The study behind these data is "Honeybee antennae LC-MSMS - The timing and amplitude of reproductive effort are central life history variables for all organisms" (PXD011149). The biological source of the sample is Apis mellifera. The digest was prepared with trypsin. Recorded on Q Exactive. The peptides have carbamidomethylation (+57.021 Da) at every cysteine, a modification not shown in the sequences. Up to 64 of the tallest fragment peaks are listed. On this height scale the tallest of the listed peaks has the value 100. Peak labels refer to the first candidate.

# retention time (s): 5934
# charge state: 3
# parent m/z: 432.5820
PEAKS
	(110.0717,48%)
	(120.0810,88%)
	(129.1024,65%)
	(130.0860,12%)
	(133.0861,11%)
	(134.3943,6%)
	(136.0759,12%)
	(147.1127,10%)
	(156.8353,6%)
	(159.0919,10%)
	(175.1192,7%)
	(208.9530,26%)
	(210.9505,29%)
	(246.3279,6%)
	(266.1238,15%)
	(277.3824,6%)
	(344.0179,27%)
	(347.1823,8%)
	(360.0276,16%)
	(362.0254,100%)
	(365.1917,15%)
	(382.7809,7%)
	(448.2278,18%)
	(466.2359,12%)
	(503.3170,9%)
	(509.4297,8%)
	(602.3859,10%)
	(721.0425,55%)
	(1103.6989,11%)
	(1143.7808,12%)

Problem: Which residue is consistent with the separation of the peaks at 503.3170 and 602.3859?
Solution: A difference of 99.0689 is observed; it matches valine (V), residue mass 99.0684.

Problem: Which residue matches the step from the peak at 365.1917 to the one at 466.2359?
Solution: The difference is 101.0442, which corresponds to threonine (T), residue mass 101.0477.

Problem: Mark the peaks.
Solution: y1 147.1127, y4 503.3170, y5 602.3859, b2 266.1238, b3 365.1917, b4 466.2359, y1-H2O 129.1024, y1-NH3 130.0860, b3-H2O 347.1823, b4-H2O 448.2278, imm H 110.0717

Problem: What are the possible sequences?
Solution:
1) HQVTVEVDLKK, 0.99

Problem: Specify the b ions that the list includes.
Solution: b2, b3 and b4.